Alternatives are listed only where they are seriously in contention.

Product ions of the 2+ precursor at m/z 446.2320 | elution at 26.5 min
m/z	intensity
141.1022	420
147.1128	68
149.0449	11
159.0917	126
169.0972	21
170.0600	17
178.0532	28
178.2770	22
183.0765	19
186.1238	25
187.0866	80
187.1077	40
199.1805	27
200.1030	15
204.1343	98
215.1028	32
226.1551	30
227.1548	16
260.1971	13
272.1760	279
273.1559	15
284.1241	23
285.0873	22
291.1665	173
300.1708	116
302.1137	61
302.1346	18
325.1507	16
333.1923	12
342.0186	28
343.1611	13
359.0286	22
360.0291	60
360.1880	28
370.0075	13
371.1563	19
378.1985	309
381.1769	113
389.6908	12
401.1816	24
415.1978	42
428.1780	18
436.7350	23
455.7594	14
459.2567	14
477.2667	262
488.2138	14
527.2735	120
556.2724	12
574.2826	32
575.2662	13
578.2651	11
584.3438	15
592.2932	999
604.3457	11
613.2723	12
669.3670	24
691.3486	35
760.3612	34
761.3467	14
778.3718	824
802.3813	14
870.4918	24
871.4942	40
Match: IWDVSSGK
Reliability: 0.99
Formula: C40H62N10O13; Monoisotopic mass: 890.4498 Da; Error: -0.4 ppm; Explained intensity: 75%; Bonds covered: 7 of 7
Annotated peaks: 147.1128 = y1 | 204.1343 = y2 | 291.1665 = y3 | 378.1985 = y4 | 477.2667 = y5 | 592.2932 = y6 | 778.3718 = y7 | 389.6908 = y7²⁺ | 300.1708 = b2 | 415.1978 = b3 | 186.1238 = y2-H2O | 187.1077 = y2-NH3 | 273.1559 = y3-H2O | 360.1880 = y4-H2O | 459.2567 = y5-H2O | 574.2826 = y6-H2O | 575.2662 = y6-NH3 | 760.3612 = y7-H2O | 761.3467 = y7-NH3 | 381.1769 = y7-NH3²⁺ | 272.1760 = a2 | 215.1028 = int DV | 284.1241 = int DVS-H2O | 302.1137 = int WD | 302.1346 = int DVS | 401.1816 = int WDV | 488.2138 = int WDVS | 159.0917 = imm. W

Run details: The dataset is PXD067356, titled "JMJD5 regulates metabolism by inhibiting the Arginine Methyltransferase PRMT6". The study covers Homo sapiens and Mus musculus. Experimental condition: genotype: JMJD5 catalytically dead mutant. Peptides were produced with trypsin as the protease. Run on Orbitrap Fusion Lumos, fragmented with HCD.